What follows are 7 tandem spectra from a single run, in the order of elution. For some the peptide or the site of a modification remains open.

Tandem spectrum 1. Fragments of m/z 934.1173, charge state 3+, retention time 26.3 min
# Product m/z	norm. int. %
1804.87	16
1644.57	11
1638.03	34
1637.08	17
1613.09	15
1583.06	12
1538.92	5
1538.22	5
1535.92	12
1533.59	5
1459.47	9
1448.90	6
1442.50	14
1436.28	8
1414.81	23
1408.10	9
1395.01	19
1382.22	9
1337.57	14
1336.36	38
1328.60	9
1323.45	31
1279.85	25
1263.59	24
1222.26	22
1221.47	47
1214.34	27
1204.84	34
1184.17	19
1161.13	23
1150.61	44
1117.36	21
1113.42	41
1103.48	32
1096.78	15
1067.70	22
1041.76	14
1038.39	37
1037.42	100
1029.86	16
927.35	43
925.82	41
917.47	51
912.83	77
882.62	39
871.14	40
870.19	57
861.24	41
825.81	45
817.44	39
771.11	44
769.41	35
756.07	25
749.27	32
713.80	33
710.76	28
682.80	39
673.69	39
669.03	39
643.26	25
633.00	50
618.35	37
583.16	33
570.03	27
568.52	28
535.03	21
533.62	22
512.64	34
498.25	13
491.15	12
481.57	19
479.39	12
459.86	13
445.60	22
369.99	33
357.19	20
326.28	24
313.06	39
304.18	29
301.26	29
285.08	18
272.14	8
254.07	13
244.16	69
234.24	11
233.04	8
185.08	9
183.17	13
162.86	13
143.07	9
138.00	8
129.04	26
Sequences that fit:
#1 KEQTARDS[Phospho]PAVTASQLSSSSSSASIPK | 70%
#2 KEQT[Phospho]ARDSPAVTASQLSSSSSSASIPK | 15%
Protein: DNA primase large subunit (prim2.S, A0A1L8G3G3)
Protein positions: 469-495
Precursor neutral mass: 2799.330 Da
Matched peaks (best match): 244.16 -> y2, 357.19 -> y3, 1037.42 -> y11, 1150.61 -> y12, 769.41 -> y16++, 1637.08 -> y17, 1804.87 -> y19, 1263.59 -> b11, 682.80 -> b12++, 479.39 -> b13+++, 825.81 -> b15++, 882.62 -> b16++, 925.82 -> b17++, 129.04 -> y1-H2O, 533.62 -> b10-H3PO4++, 643.26 -> b19-H3PO4+++, 498.25 -> b9-H3PO4++ or y5-NH3, 1038.39 -> y11 isotope

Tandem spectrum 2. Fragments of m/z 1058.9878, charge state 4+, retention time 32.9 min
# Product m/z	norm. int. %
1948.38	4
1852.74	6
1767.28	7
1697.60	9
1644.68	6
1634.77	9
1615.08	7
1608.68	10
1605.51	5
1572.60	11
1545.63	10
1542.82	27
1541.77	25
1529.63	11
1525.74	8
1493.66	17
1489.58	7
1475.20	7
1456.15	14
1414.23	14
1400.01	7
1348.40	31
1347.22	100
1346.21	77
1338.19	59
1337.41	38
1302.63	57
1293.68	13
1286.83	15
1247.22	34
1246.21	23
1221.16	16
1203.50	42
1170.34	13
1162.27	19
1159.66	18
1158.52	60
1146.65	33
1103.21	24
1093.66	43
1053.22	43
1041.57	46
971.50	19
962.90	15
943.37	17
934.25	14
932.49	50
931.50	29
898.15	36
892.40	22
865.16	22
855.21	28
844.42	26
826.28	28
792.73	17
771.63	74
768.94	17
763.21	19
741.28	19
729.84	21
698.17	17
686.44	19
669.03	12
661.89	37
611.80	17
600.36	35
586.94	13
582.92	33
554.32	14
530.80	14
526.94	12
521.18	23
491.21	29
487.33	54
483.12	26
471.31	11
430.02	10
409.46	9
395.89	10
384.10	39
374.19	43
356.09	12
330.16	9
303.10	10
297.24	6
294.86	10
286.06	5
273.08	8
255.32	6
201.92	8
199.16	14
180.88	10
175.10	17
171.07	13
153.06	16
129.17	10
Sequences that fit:
#1 SNQSN[Deamidated]KYEDPASNSEVTHSQSNSQAPTGQVQSDEIIAQR | 55%
#2 SN[Deamidated]QSNKYEDPASNSEVTHSQSNSQAPTGQVQSDEIIAQR | 10%
#3 SNQSNKYEDPASN[Deamidated]SEVTHSQSNSQAPTGQVQSDEIIAQR | 5%
#4 SNQSNKYEDPASNSEVTHSQ[Deamidated]SNSQAPTGQVQSDEIIAQR | 5%
Precursor neutral mass: 4231.922 Da
Matched peaks (best match): 175.10 -> y1, 303.10 -> y2, 374.19 -> y3, 487.33 -> y4, 600.36 -> y5, 844.42 -> y7, 931.50 -> y8, 1158.52 -> y10, 1541.77 -> y14, 771.63 -> y14++, 1456.15 -> y27++, 201.92 -> b2, 330.16 -> b3, 582.92 -> b10++, 661.89 -> b12++, 1852.74 -> b17, 1103.21 -> b20++, 1146.65 -> b21++, 1203.50 -> b22++, 1247.22 -> b23++, 898.15 -> b25+++, 286.06 -> y2-NH3, 971.50 -> y18++ or y27+++, 1529.63 -> b29-NH3++ or b29-H2O++, 1159.66 -> y10 isotope, 1542.82 -> y14 isotope

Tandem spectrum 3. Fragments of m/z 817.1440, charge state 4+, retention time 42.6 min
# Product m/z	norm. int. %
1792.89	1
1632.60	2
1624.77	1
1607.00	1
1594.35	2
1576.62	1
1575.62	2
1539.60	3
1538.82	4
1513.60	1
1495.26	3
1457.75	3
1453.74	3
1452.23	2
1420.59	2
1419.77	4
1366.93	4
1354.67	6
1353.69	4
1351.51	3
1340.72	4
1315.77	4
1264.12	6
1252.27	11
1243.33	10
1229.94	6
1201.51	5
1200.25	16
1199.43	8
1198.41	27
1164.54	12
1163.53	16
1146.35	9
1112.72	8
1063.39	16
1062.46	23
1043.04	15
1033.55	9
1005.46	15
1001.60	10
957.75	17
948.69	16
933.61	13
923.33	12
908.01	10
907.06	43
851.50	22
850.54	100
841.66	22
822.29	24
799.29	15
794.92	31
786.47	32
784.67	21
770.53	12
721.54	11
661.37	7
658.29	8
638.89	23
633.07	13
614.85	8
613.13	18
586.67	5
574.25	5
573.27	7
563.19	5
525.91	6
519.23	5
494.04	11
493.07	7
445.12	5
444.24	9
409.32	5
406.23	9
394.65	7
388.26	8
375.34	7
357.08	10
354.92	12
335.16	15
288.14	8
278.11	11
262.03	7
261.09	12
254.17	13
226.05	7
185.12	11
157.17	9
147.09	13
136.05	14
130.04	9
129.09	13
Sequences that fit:
#1 QEEEARRATAASAAEAGITSTTGDDSDEALLK isolated at M+1 | 90%
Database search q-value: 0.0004
Precursor neutral mass: 3264.547 Da (M+1 peak)
Matched peaks: 147.09 -> y1, 444.24 -> y4, 573.27 -> y5, 388.26 -> y7++, 1005.46 -> y9, 1062.46 -> y10, 1163.53 -> y11, 1351.51 -> y13, 786.47 -> b15++, 822.29 -> b16++, 850.54 -> b17++, 907.06 -> b18++, 957.75 -> b19++, 638.89 -> b19+++, 129.09 -> y1-H2O, 1353.69 -> b13-H2O, 1354.67 -> b13-NH3, 1624.77 -> b16-H2O, 948.69 -> b19-H2O++, 841.66 -> y26+++ or b17-H2O++, 1063.39 -> y10 isotope, 1164.54 -> y11 isotope

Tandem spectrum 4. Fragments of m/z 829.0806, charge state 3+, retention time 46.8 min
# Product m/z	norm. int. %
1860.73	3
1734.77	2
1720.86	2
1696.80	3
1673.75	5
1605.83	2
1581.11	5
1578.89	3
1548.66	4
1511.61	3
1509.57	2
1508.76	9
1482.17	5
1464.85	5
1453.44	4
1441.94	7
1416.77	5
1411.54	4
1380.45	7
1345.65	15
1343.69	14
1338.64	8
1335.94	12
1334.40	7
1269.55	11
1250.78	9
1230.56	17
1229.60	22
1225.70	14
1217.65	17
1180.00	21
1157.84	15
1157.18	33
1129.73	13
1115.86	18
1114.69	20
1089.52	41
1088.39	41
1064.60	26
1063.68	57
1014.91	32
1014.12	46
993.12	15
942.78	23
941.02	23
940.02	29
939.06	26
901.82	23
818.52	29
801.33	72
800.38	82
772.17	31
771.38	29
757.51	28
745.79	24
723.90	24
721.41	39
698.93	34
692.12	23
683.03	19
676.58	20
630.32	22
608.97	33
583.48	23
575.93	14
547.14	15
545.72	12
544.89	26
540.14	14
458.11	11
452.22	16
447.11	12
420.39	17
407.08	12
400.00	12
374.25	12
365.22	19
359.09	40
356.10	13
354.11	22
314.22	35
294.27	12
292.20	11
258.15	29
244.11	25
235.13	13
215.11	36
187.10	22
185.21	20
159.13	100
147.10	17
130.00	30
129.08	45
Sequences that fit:
#1 TAWVFDEKYKKPGYGAYDAFK isolated at M+1 | 99%
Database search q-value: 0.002
Precursor neutral mass: 2484.220 Da (M+1 peak)
Matched peaks: 147.10 -> y1, 294.27 -> y2, 365.22 -> y3, 771.38 -> y7, 1088.39 -> y10, 544.89 -> y10++, 608.97 -> y11++, 818.52 -> y14++, 1014.12 -> y17++, 676.58 -> y17+++, 1063.68 -> y18++, 359.09 -> b3, 458.11 -> b4, 698.93 -> b11++, 129.08 -> y1-H2O, 1696.80 -> b14-NH3, 159.13 -> imm W

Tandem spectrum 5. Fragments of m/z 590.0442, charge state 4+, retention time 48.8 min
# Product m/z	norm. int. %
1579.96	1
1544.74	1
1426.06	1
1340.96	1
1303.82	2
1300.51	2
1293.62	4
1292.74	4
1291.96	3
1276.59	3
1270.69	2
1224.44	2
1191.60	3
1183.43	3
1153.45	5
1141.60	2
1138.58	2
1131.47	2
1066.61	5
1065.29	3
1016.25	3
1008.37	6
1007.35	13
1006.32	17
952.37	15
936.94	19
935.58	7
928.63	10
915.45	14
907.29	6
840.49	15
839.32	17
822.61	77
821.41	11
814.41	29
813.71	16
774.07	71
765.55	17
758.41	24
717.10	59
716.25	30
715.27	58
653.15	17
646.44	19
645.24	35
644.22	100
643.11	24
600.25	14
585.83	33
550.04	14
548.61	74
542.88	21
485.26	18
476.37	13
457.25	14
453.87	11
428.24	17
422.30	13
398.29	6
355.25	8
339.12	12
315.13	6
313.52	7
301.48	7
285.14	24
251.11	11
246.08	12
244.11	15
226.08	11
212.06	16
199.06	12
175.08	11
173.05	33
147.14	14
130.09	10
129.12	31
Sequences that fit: unknown
Precursor neutral mass: 2356.148 Da

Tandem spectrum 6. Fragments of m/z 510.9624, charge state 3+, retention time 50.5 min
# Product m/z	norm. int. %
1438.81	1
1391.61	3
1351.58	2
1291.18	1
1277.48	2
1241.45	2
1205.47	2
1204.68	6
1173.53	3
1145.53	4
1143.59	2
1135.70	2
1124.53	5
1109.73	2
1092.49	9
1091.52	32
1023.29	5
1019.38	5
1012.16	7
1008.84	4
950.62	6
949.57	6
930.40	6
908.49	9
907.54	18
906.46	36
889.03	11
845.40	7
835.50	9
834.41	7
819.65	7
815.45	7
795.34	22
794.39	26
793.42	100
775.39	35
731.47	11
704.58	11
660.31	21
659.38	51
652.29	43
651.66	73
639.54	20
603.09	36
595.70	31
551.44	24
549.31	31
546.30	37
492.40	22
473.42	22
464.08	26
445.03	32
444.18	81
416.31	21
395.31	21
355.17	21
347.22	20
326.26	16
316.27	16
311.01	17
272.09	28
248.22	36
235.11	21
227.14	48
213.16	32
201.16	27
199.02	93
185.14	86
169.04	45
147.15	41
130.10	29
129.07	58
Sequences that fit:
#1 LVLIGSNHSLTFTK isolated at M+1 | 99%
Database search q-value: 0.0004
Protein: Protein transport protein sec16 (sec16a.L, A0A8J0TIW6)
Protein positions: 1718-1731
Precursor neutral mass: 1529.865 Da (M+1 peak)
Matched peaks: 147.15 -> y1, 248.22 -> y2, 395.31 -> y3, 1091.52 -> y10, 546.30 -> y10++, 1204.68 -> y11, 603.09 -> y11++, 659.38 -> y12++, 213.16 -> b2, 326.26 -> b3, 834.41 -> b8, 1135.70 -> b11, 129.07 -> y1-H2O, 815.45 -> y7-H2O, 930.40 -> y8-NH3, 185.14 -> a2, 1092.49 -> y10 isotope

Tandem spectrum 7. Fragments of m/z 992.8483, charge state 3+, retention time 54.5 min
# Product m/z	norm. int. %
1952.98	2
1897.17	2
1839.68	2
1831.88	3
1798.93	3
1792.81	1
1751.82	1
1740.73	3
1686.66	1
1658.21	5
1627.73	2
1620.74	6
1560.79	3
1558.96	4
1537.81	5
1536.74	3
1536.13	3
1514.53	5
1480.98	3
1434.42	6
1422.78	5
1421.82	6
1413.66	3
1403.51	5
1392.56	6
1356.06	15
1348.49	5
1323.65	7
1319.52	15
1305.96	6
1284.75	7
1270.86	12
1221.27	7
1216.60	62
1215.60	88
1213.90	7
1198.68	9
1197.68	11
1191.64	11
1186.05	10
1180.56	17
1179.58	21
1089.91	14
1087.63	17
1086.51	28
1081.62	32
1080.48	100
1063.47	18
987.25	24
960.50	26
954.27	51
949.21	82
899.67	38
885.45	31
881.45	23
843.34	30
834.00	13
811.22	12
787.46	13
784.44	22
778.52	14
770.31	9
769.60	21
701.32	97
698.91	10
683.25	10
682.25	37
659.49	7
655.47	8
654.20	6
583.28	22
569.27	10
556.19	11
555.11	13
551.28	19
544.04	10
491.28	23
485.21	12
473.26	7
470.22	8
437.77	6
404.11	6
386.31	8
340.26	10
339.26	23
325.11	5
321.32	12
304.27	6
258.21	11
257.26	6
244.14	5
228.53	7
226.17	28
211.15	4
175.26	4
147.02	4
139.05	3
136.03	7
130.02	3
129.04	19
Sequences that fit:
#1 KPLPDHVSIVEPKDEIVPTT[Phospho]PISEQK | 95%
#2 KPLPDHVSIVEPKDEIVPT[Phospho]TPISEQK | 5%
Precursor neutral mass: 2975.523 Da
Matched peaks (best match): 147.02 -> y1, 404.11 -> y3, 491.28 -> y4, 701.32 -> y6, 1080.48 -> y9, 1179.58 -> y10, 1536.74 -> y13, 881.45 -> y15++, 1319.52 -> y23++, 226.17 -> b2, 339.26 -> b3, 551.28 -> b5, 787.46 -> b7, 437.77 -> b8++, 544.04 -> b10++, 1215.60 -> b11, 778.52 -> b14++, 843.34 -> b15++, 899.67 -> b16++, 1897.17 -> b17, 949.21 -> b17++, 129.04 -> y1-H2O, 258.21 -> y2-NH3, 473.26 -> y4-H2O, 784.44 -> y7-H3PO4, 885.45 -> y8-H3PO4, 1063.47 -> y9-NH3, 1323.65 -> y12-H3PO4, 1792.81 -> y16-H3PO4, 1197.68 -> b11-H2O, 1537.81 -> b14-H2O, 834.00 -> b15-H2O++, 1089.91 -> b20-H3PO4++, 1284.75 -> a12, 1086.51 -> b10 or y19-H2O++, 1270.86 -> y23-H3PO4++ or y22++, 960.50 -> prec-H3PO4+++, 1180.56 -> y10 isotope, 1198.68 -> b11-H2O isotope, 1216.60 -> b11 isotope

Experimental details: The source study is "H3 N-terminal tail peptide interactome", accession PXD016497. The analysed material came from Xenopus laevis. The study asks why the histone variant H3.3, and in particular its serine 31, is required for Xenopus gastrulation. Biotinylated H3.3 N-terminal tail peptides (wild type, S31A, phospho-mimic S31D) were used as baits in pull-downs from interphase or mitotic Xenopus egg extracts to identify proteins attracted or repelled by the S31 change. Sample conditions: material: egg extract; extract: biotinylated H3.3 N-terminal tail peptide pull-down, streptavidin beads. The digest was prepared with trypsin. Note that the data were acquired on Orbitrap Fusion with HCD fragmentation. Fragment m/z values are accurate only to about 0.5.